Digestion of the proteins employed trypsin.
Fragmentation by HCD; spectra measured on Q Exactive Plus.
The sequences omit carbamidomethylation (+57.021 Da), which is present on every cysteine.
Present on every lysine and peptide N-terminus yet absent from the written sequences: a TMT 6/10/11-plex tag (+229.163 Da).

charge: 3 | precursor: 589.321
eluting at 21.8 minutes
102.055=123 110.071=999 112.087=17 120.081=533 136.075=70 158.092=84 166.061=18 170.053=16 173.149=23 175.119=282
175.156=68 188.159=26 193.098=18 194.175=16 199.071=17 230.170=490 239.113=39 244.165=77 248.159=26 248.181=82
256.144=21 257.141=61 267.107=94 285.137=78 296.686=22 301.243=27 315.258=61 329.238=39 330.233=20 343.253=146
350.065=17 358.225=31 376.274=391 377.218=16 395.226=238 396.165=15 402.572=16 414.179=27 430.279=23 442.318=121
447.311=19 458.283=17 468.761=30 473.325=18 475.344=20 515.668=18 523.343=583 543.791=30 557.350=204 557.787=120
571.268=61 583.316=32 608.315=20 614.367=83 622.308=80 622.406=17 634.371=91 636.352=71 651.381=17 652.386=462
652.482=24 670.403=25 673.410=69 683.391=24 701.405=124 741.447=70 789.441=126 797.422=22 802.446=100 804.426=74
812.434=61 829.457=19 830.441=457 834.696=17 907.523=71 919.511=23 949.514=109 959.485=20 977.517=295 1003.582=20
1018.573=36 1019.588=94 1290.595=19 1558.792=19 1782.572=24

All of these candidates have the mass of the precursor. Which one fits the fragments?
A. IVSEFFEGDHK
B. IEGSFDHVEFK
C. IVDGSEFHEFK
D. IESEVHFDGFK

Candidate C. A count of matched b and y ions gives 3 for A, 6 for B, 15 for C and 4 for D.

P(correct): 99%
Ions assigned:
- 102.055: imm E
- 110.071: imm H
- 120.081: imm F
- 230.170: cleaved tag
- 239.113: internal-HE-CO
- 267.107: internal-HE
- 315.258: a1
- 343.253: b1
- 376.274: y1
- 395.226: y4^2
- 396.165: internal-EFH-H2O
- 414.179: internal-EFH
- 442.318: b2
- 468.761: y5^2
- 523.343: y2
- 557.350: b3
- 557.787: b8^2
- 583.316: precursor-H2O^3
- 614.367: b4
- 622.308: b9^2
- 634.371: y3-H2O
- 652.386: y3
- 673.410: a5
- 683.391: b5-H2O
- 701.405: b5
- 789.441: y4
- 802.446: a6
- 812.434: b6-H2O
- 830.441: b6
- 949.514: a7
- 959.485: b7-H2O
- 977.517: b7